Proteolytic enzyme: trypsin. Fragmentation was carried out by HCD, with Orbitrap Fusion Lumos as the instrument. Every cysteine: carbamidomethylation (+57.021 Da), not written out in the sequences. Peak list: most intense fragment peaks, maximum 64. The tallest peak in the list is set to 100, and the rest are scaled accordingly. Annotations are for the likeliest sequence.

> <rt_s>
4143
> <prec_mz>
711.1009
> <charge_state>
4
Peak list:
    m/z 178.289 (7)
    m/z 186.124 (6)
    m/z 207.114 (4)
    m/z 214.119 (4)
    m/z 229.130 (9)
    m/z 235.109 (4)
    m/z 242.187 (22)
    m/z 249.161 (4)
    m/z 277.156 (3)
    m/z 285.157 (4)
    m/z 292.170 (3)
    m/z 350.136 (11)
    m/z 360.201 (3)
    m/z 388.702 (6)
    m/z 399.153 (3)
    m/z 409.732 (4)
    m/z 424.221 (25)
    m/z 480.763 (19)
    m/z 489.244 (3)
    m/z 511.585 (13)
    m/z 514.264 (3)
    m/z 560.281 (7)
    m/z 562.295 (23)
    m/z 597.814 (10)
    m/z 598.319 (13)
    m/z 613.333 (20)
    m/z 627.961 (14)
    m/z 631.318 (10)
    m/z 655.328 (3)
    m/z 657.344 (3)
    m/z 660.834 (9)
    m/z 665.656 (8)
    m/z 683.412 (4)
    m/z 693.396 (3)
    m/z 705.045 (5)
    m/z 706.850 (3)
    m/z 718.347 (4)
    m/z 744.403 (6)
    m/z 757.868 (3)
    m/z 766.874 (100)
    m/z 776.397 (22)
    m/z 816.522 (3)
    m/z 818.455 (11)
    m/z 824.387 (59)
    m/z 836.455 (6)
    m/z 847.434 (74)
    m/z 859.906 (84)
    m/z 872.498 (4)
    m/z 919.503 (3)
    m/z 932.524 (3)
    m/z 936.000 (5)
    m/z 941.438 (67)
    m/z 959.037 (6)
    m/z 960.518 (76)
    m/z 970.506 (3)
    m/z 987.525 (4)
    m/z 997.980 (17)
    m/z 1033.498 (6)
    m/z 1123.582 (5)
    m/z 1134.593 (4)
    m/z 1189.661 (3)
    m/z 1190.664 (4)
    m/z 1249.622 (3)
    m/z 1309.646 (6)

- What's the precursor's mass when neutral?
  Computed: 2840.374 Da. Method: (m/z − 1.00728) × 4.

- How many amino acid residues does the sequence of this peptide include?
  25 residues in total.

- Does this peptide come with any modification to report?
  No, none to report.

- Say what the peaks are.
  {"207.11": "int(YA-CO)", "235.11": "int(YA)", "242.19": "int(KL)", "249.16": "int(LY-CO)", "277.16": "int(LY)", "350.14": "int(YAD)", "360.20": "y3", "388.70": "b6²⁺", "399.15": "int(ADPD)", "424.22": "b7²⁺", "480.76": "b8²⁺", "489.24": "y4", "511.59": "y14³⁺", "514.26": "b4", "560.28": "y5", "562.30": "b9²⁺", "597.81": "b10²⁺", "598.32": "b10²⁺ isotope", "613.33": "b5", "627.96": "y17³⁺", "631.32": "y6", "655.33": "b11²⁺", "660.83": "y12²⁺", "665.66": "y18³⁺", "706.85": "precursor-NH3⁴⁺", "718.35": "y13²⁺", "744.40": "y7", "757.87": "y14-H2O²⁺", "766.87": "y14²⁺", "776.40": "b6", "824.39": "y15²⁺", "847.43": "b7", "859.91": "y16²⁺", "872.50": "y8", "932.52": "a8", "941.44": "y17²⁺", "960.52": "b8", "970.51": "y9-NH3", "987.53": "y9", "997.98": "y18²⁺", "1033.50": "y19²⁺", "1123.58": "b9", "1134.59": "y10", "1249.62": "y11", "1309.65": "b11"}

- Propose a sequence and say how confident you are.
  {"RLDEVYALYADPDADFDKLAAEQGR": 0.99}

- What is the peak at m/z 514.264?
  The signal at m/z 514.264 is annotated b4: the first 4 residues (RLDE), charge 1+.